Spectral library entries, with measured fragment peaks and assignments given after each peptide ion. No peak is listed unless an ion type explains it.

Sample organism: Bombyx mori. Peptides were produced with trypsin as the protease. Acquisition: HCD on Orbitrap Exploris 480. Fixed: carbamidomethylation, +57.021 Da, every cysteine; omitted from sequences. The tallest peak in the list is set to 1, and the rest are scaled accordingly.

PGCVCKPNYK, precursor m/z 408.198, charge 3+
"129.1032","1.000" [y1-H2O]
"130.0873","0.269" [y1-NH3]
"133.0440","0.195" [imm. C(cam)]
"136.0766","0.290" [imm. Y]
"147.1138","0.311" [y1]
"155.0823","0.091" [b2]
"190.0660","0.043" [int. GC-CO]
"212.1042","0.176" [int. PN]
"218.0610","0.202" [int. GC]
"232.1129","0.105" [int. CV-CO]
"260.1080","0.066" [int. CV]
"261.1400","0.060" [y4++]
"287.1195","0.073" [a3]
"289.1349","0.115" [int. CK]
"292.1677","0.029" [y2-H2O]
"310.1794","0.160" [y2]
"315.1146","0.275" [b3]
"317.1306","0.046" [int. GCV]
"405.2050","0.033" [y6++]
"414.1819","0.088" [b4]
"424.2216","0.089" [y3]
"504.2510","0.061" [y4-NH3]
"521.2756","0.470" [y4]
"563.2656","0.085" [y9++]
"792.3766","0.034" [y6-NH3]
"809.4033","0.133" [y6]
"908.4667","0.073" [y7]
ID confidence: almost certain, 99%